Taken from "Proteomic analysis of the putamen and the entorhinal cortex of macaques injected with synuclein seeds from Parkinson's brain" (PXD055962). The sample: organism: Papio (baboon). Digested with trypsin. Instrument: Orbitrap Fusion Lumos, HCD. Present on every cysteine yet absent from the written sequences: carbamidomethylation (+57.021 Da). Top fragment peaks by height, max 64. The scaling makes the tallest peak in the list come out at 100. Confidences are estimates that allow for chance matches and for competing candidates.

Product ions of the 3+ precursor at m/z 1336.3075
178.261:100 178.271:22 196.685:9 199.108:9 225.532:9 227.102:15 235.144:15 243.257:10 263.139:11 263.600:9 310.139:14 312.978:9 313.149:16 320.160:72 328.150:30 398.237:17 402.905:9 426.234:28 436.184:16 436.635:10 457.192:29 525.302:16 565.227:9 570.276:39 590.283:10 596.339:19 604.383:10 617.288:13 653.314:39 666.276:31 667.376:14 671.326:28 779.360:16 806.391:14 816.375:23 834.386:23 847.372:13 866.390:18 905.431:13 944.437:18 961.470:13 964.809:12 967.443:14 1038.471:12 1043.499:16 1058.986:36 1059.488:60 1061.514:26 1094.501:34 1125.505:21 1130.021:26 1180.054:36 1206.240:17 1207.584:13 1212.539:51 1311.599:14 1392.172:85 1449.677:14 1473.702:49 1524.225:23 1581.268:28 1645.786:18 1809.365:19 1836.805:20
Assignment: unidentified
Observed mass: 4005.901 Da